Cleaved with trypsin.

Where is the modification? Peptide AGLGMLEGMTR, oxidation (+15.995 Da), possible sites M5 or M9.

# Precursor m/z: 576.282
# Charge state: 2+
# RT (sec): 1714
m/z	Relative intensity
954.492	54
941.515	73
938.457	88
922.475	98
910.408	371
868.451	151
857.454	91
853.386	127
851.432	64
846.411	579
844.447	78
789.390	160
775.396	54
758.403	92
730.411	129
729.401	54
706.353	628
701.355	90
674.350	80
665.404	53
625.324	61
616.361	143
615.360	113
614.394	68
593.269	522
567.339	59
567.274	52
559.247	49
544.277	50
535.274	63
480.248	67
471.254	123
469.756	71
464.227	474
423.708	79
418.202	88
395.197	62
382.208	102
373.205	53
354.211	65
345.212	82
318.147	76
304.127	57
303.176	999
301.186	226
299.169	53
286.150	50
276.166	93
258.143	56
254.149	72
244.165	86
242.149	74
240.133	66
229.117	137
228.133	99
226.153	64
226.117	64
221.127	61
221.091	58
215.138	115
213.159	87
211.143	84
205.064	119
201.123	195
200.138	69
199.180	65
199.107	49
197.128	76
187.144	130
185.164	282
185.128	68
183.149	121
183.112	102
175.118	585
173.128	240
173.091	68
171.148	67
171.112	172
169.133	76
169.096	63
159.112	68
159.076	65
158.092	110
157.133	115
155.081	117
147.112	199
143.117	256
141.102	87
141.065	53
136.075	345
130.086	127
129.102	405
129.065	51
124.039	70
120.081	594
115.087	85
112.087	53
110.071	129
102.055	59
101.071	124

Assigned site M5: AGLGM(ox)LEGMTR. A modification at M5 accounts for y4 at 464.227, y5 at 593.269 and y6 at 706.353, whereas one at M9 does not.

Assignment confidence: almost certain, 99%
What each peak is:
y6	706.353
y1	175.118
y8-CH4SO	846.411
y5	593.269
y4	464.227
y8	910.408
y7-CH4SO	789.390
y7	853.386
a2	101.071
y1-NH3	158.092
b5-CH4SO	382.208
GLG internal	228.133
y2	276.166
LGM(ox) internal	318.147
b3	242.149
immonium E	102.055
immonium R-NH3	112.087
b4	299.169
precursor-H2O²⁺	567.274
b2	129.065
precursor-CH4SO²⁺	544.277